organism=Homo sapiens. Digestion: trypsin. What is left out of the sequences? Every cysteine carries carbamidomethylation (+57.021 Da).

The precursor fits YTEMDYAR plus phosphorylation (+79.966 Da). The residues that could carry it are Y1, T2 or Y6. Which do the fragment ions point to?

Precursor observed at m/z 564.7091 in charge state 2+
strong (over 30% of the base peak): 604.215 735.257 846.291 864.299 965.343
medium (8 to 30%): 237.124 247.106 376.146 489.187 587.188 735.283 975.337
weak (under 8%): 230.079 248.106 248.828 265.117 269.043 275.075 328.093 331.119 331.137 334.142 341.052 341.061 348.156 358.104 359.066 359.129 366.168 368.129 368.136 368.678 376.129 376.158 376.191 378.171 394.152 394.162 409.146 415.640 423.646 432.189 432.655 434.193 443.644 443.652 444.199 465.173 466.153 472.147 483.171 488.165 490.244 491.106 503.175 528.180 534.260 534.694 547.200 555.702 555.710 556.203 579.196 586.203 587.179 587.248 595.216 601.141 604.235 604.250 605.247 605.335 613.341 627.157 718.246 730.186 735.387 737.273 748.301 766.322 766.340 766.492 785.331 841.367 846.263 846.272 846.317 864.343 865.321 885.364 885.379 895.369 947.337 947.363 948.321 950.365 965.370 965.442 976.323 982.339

Looking at y4 at 604.215, y5 at 735.257 and y6 at 864.299, the match is with Y6, not with T2. y4 at 604.215, y5 at 735.257 and y6 at 864.299: consistent with Y6, not with Y1. Assigned site Y6: YTEMDY[+79.9663]AR.

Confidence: 0.99
What each peak is: a2 (237.124), b2-H2O (247.106), b2 (265.117), DY[+79.9663] internal (359.066), y5-H2O++ (359.129), a3 (366.168), y5++ (368.129), b3-H2O (376.146), b3 (394.162), y6-H2O++ (423.646), y6++ (432.655), y7++ (483.171), y3 (489.187), parent-H2O++ (555.702), parent-NH3++ (556.203), y4-H2O (586.203), y4-NH3 (587.188), y4 (604.215), y5 (735.257), y6-H2O (846.291), y6 (864.299), y7-H2O (947.337), y7-NH3 (948.321), y7 (965.343)